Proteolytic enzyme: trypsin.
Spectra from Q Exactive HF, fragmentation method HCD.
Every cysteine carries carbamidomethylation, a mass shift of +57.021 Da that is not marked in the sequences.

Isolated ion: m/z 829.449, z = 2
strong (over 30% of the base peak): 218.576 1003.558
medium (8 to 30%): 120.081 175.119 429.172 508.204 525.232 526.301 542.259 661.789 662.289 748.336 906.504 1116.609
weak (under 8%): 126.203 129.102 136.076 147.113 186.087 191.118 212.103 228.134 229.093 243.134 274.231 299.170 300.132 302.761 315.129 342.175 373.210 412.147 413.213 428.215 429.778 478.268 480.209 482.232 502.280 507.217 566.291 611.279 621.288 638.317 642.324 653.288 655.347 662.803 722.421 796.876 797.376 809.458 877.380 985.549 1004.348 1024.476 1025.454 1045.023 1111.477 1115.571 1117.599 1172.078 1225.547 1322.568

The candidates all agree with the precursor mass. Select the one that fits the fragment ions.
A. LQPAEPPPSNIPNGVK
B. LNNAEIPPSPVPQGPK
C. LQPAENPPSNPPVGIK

B, LNNAEIPPSPVPQGPK.

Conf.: almost certain, 99%
Labelled peaks:
| m/z | ion |
|---|---|
| 129.10 | y1-H2O |
| 147.11 | y1 |
| 186.09 | internal-NA |
| 228.13 | b2 |
| 229.09 | internal-NN |
| 243.13 | internal-EI |
| 300.13 | internal-NNA |
| 315.13 | internal-NAE |
| 342.18 | b3 |
| 413.21 | b4 |
| 428.22 | internal-NAEI |
| 429.17 | internal-NNAE |
| 478.27 | internal-PPSPV |
| 502.28 | y10++ |
| 525.23 | b5-NH3 |
| 526.30 | y5 |
| 542.26 | b5 |
| 638.32 | b6-NH3 |
| 655.35 | b6 |
| 722.42 | y7 |
| 809.46 | y8 |
| 906.50 | y9 |
| 985.55 | y10-H2O |
| 1003.56 | y10 |
| 1115.57 | b11-NH3 |